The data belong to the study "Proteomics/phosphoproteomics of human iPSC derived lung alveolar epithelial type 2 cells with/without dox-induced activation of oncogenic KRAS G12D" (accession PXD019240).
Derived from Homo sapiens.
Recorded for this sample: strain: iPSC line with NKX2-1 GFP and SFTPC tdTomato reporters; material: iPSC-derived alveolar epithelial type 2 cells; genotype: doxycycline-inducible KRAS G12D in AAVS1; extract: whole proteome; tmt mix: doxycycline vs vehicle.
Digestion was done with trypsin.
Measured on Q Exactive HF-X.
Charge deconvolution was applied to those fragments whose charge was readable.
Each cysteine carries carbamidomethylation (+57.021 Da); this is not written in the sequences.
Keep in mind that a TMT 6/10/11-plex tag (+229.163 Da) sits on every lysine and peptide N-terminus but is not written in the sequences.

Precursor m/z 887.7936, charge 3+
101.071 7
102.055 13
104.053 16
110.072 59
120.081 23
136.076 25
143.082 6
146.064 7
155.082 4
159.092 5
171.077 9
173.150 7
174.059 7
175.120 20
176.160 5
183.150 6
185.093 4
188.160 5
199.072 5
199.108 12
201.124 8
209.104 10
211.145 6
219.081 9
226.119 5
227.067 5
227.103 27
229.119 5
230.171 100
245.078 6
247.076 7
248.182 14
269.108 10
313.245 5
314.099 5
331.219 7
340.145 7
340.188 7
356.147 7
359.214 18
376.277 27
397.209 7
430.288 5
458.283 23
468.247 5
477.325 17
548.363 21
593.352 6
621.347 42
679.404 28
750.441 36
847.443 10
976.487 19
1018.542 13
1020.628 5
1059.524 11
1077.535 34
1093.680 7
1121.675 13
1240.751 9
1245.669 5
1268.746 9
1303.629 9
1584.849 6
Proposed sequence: EVYPEETPELGAVMHAMATK [99%]
Modified residues: only the fixed ones | Molecular formula: C112[13C]8H191N25[15N]2O36S2 | Cleavages seen: 14 of 19 | From protein: Glycosaminoglycan xylosylkinase (FAM20B, O75063) | Precursor neutral mass: 2660.359 Da | Stretches of unproven order: P4-E5, P8-E9, G11-V13, M14-H15
Assigned peaks:
| m/z | ion |
|---|---|
| 230.171 | whole tag |
| 110.072 | imm H |
| 621.347 | b3 |
| 750.441 | y5 |
| 1077.535 | b7 |
| 679.404 | y4 |
| 227.103 | int. PE |
| 376.277 | y1 |
| 136.076 | imm Y |
| 458.283 | b2 |
| 548.363 | y3 |
| 976.487 | b6 |
| 359.214 | b1 |
| 477.325 | y2 |
| 104.053 | imm M |
| 1018.542 | y7 |
| 102.055 | imm E |
| 199.108 | int. TP |
| 1059.524 | b7-H2O |
| 847.443 | b5 |
| 269.108 | int. MH |
| 209.104 | int. HA |
| 1303.629 | b9 |
| 356.147 | int. PEE |
| 340.145 | int. MHA |
| 340.188 | int. PEL |
| 397.209 | int. PELG |
| 331.219 | a1 |
| 593.352 | a3 |
| 1584.849 | y13 |
| 1245.669 | y10 |
| 468.247 | int. PELGA |
| 430.288 | a2 |